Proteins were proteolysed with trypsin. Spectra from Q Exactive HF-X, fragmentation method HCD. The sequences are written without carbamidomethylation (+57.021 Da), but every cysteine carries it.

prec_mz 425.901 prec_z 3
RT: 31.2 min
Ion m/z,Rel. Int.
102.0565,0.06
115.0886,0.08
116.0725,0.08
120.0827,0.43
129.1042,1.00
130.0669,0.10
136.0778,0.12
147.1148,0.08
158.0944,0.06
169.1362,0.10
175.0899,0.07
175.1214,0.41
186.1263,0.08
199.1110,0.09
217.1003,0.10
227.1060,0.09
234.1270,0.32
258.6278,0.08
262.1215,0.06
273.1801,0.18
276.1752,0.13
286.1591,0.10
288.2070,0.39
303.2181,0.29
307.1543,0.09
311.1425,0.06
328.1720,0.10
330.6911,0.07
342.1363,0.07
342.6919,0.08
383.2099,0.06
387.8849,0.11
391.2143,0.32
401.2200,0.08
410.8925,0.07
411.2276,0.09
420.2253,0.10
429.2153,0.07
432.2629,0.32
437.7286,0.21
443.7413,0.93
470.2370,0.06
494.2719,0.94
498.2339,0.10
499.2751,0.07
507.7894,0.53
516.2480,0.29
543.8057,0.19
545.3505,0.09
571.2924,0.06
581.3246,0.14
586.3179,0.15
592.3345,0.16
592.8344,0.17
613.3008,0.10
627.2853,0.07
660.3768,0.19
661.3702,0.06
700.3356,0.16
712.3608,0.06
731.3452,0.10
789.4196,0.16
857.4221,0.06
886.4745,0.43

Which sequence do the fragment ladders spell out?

Precursor m/z 425.901 at 3+ works out to 1274.681 Da neutral mass.

Start at 19.018 (water plus a proton) and follow the y series from the C-terminus:
y1 175.1214: +156.1036 = R
y2 303.2181: +128.0967 = K
y3 432.2629: +129.0448 = E
y4 545.3505: +113.0876 = L/I
y5 660.3768: +115.0263 = D
y6 789.4196: +129.0428 = E
y7 886.4745: +97.0549 = P
From the end of the y ladder to the whole peptide (MH+): 389.21 = a gap (residues unknown)

Reading the b ions from the N-terminus, with a proton (1.007) as the start:
b2 262.1215: +261.1142 = a gap that may be F + N (this step gives no order)
b? 731.3452: +469.2237 = a gap (residues unknown)

Between the cleavages of b 262.1215 and y 886.4745, by the precursor mass: 128.10 = K

So far the sequence reads <gap 261.1142>KPEDLEKR, with masses in place of the unread parts. I and L are not distinguished.

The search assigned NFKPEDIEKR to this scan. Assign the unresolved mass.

Gap 261.1142 -> NF (261.111)
Its calculated mass is 1274.662 Da, and the precursor gives 1274.681.

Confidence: 99%
Fragment ions: y(7)++ at 443.74 | y(8)++ at 507.79 | immonium F at 120.08 | y(7)+ at 886.47 | y(1)+ at 175.12 | a(2)+ at 234.13 | y(3)+ at 432.26 | y(2)+ at 303.22 | y(5)+ at 660.38 | y(4)++ at 273.18 | y(6)+ at 789.42 | y(9)++ at 581.32 | int(FK) at 276.18 | y(9)+++ at 387.88 | b(6)+ at 731.35 | p-NH3+++ at 420.23 | int(PE-CO) at 199.11 | y(4)+ at 545.35 | int(PE) at 227.11 | int(PED) at 342.14 | y(8)-NH3++ at 499.28 | y(5)++ at 330.69 | immonium E at 102.06 | int(PEDIEK) at 712.36 | y(1)-NH3+ at 158.09 | b(2)+ at 262.12